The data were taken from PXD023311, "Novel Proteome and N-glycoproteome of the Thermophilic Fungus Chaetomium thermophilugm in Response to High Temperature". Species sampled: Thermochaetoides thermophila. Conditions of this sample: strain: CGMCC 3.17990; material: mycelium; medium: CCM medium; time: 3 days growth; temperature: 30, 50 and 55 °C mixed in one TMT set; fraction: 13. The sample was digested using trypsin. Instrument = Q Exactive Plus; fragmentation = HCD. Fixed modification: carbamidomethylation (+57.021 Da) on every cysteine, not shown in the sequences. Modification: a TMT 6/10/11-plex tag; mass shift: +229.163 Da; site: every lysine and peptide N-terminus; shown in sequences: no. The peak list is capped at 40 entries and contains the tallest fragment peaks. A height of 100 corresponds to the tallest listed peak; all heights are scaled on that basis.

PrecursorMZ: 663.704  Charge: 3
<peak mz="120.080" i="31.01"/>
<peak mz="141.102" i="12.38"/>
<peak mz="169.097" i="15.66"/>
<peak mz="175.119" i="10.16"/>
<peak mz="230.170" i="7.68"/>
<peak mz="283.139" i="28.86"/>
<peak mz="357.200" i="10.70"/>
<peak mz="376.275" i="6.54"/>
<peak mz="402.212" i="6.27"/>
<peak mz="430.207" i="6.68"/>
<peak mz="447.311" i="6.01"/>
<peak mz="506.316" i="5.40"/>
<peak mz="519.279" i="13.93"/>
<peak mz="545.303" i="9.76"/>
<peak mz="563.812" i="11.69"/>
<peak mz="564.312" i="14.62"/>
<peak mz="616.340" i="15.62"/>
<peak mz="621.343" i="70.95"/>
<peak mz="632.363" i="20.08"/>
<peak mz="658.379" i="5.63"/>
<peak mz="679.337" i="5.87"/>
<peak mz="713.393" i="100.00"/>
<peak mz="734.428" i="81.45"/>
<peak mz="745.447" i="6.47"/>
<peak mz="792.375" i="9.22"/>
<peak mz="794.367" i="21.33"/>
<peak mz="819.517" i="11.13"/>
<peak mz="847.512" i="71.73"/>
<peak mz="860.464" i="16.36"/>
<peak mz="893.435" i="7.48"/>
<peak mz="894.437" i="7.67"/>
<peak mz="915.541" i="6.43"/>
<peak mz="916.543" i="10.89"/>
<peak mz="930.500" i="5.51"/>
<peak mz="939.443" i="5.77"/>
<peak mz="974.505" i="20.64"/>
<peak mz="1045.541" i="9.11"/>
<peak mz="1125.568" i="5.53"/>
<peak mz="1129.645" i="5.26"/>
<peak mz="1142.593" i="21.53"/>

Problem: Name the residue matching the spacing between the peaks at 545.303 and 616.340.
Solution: Gap 71.037: alanine (A), residue mass 71.037.

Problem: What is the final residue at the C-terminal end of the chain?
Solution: Arginine (R).

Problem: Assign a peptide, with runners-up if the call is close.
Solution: {"YLDLLPANFPAAEVAR": "99%"}

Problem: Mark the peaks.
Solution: 120.080 -> imm. F; 141.102 -> int. PA-CO; 169.097 -> int. PA; 175.119 -> y1; 230.170 -> intact tag; 283.139 -> int. PAN; 357.200 -> y7(2+); 430.207 -> int. PANF; 506.316 -> b2; 545.303 -> y5; 616.340 -> y6; 621.343 -> b3; 713.393 -> y7; 734.428 -> b4; 819.517 -> a5; 847.512 -> b5; 860.464 -> y8; 974.505 -> y9; 1045.541 -> y10; 1125.568 -> y11-NH3; 1129.645 -> b8; 1142.593 -> y11

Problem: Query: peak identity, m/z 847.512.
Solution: It is b5 at m/z 847.512: the first 5 residues (YLDLL), charge 1+.